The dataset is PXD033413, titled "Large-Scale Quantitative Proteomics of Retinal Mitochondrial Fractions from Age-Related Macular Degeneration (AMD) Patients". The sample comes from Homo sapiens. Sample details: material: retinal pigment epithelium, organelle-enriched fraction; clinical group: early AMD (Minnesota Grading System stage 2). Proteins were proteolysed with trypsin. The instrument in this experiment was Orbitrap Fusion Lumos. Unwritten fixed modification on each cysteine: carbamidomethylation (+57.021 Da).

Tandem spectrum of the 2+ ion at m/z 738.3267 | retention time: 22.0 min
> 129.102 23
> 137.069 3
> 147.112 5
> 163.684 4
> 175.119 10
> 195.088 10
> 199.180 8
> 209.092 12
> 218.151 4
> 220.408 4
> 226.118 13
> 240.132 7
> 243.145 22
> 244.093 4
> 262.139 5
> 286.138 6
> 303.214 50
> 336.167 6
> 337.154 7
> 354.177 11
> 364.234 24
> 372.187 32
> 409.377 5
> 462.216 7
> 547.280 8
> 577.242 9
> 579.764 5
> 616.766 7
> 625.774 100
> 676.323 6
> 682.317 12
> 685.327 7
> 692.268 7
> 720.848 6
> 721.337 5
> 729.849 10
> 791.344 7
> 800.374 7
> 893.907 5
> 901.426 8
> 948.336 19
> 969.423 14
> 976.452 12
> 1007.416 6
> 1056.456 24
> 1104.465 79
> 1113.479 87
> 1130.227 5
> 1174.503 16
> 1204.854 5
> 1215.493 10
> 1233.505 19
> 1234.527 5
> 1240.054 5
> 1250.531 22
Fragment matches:
147.112: y1 +K
262.139: y2 +D
462.216: y4 +AE
577.242: y5 +D
692.268: y6 +D
791.344: y7 +V
1007.416: y9 +SE
1104.465: y10 +P
1233.505: y11 +E
243.145: b2 +NK
372.187: b3 +E
129.102: y1-H2O
1215.493: y11-H2O
226.118: b2-NH3
354.177: b3-H2O
Proposed peptide: NKEPSEVDDAEDK (confident)
Modified residues: none | Molecular formula: C59H94N16O28 | Theoretical neutral mass: 1474.6423 Da | Error: -2.4 ppm | Matched intensity: 31% | Backbone bonds with an ion: 9 of 12 | Protein: Collectrin (CLTRN, Q9HBJ8) | Species: Homo sapiens | Neutral mass: 1474.639 Da | Residues whose order the peaks leave open: N1-K2, S5-E6, A10-E11
Looks chimeric with: IIHGSGYSDEDKR/2 at m/z 738.86, with y1 175.119, y2 303.214, b3 364.234, y4 547.280, y8 969.423, y9 1056.456, y10 1113.479, b11 1174.503, y11 1250.531